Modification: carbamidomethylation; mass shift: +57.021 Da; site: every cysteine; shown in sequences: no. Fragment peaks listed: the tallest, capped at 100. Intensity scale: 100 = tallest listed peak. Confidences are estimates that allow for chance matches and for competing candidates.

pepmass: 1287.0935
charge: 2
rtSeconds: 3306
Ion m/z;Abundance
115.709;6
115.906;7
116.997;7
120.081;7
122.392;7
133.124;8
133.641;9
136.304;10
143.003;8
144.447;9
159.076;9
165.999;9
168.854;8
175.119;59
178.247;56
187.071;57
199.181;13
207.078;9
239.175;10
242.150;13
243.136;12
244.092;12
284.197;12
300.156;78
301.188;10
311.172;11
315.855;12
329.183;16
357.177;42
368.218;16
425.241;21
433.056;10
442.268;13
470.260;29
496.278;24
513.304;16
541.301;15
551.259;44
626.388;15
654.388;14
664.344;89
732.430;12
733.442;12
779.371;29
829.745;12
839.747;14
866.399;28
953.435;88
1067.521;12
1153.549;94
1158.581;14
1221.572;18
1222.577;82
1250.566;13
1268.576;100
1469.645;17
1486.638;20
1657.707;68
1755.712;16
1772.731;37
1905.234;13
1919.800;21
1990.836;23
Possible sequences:
- GELIGLAFDGNW[Dioxidation]DSLSSDINFDR, strong
PTMs: dioxidation on W12 | Molecular formula: C112H165N29O41 | Calculated monoisotopic mass: 2572.1718 Da | Precursor mass error: +0.3 ppm | Bond coverage: 16 of 22 | Order not shown by the fragments: G1-E2, I4-G5, G10-N11, S14-L15, N20-D22
Fragment ions:
- y11, 1268.58
- y10, 1153.55
- y5, 664.34
- y8, 953.44
- b3, 300.16
- y14, 1657.71
- y1, 175.12
- b2, 187.07
- y4, 551.26
- y15, 1772.73
- b5, 470.26
- y6, 779.37
- y7, 866.40
- y17, 1990.84
- y16, 1919.80
- y12, 1486.64
- y15-NH3, 1755.71
- a7, 626.39
- b7, 654.39
- internal GLA, 242.15
- y11-H2O, 1250.57
- a5, 442.27
- internal LIG, 284.20
- internal EL, 243.14
- a2, 159.08
- immonium F, 120.08

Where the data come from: Sample: Prevotella intermedia ATCC 25611 = DSM 20706. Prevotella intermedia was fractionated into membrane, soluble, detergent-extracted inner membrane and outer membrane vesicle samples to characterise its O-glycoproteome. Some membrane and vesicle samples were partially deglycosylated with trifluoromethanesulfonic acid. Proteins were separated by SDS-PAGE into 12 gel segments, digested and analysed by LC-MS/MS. Sample details: strain: ATCC 25611. The protease here was trypsin. The data come from Orbitrap Fusion Lumos.